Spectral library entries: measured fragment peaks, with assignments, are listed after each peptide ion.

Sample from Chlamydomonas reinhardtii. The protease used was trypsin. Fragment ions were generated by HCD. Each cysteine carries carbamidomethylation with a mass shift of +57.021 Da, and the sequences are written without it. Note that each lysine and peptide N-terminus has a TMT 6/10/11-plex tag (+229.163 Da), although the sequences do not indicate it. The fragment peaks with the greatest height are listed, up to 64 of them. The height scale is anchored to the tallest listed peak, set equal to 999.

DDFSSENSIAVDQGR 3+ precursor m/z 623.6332
[110.071,71]
[112.087,75] "Imm-R-17"
[120.080,257] "Imm-F"
[136.075,148]
[143.117,108] "AV-28 internal"
[157.060,39]
[158.091,151] "y1-17"
[171.112,76] "AV internal"
[173.128,71] "SI-28 internal"
[175.118,318] "y1"
[184.071,43] "NS-18 internal"
[185.091,43]
[199.071,77]
[201.122,39] "SI internal"
[202.081,81] "NS internal"
[213.086,105]
[226.081,94] "EN-18 internal"
[229.166,159]
[230.169,999] "whole tag"
[231.096,40]
[232.139,91] "y2"
[244.092,188] "EN internal"
[270.122,99]
[273.211,88]
[298.117,83]
[313.242,40]
[342.188,61] "y3-18"
[345.196,45] "b1"
[360.197,731] "y3"
[375.270,131]
[376.274,415]
[382.174,43]
[459.218,68]
[460.222,612] "b2"
[475.224,157] "y4"
[505.315,153]
[557.301,77]
[574.291,229] "y5"
[586.318,136]
[607.290,290] "b3"
[628.340,38]
[645.328,719] "y6"
[652.384,77]
[661.405,97]
[666.325,73] "a4"
[676.311,155] "b4-18"
[694.319,316] "b4"
[722.351,179]
[753.357,93] "a5"
[758.414,131] "y7"
[763.344,234] "b5-18"
[763.413,45]
[781.351,204] "b5"
[845.442,73] "y8"
[872.453,39]
[876.378,41]
[882.400,147] "a6"
[892.386,77] "b6-18"
[910.396,273] "b6"
[959.485,80] "y9"
[1024.440,87] "b7"
[1089.593,73]
[1090.597,89]
[1093.459,119] "b8-18"
Match confidence: confident, 99%